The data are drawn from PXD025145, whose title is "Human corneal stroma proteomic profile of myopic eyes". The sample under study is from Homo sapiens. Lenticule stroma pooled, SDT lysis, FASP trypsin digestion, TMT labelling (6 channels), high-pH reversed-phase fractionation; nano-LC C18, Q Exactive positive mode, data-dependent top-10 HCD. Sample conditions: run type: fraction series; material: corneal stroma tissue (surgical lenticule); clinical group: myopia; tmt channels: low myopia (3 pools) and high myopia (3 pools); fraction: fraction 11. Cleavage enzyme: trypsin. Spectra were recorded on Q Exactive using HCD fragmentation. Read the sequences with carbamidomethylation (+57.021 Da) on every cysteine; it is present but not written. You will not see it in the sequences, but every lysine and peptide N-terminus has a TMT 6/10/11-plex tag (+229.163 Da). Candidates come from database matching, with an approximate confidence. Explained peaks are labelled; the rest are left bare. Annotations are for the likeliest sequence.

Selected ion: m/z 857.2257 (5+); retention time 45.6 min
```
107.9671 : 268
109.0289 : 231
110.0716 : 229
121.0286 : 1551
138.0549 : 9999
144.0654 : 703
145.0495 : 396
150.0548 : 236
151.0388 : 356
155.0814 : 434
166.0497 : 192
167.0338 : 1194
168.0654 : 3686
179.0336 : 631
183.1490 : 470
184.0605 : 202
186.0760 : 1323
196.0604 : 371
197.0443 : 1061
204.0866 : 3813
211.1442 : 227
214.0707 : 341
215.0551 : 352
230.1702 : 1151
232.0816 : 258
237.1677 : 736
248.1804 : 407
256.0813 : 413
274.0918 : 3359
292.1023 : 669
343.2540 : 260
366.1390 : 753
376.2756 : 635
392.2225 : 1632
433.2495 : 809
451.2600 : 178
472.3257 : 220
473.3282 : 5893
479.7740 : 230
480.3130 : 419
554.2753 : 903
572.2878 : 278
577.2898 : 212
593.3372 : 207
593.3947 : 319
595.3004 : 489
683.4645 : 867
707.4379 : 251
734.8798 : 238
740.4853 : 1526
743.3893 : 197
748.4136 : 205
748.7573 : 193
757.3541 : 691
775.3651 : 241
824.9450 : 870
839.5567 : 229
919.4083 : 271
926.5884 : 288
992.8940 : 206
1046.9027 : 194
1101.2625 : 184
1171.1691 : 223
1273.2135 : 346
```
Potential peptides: unidentified
Observed mass: 4281.092 Da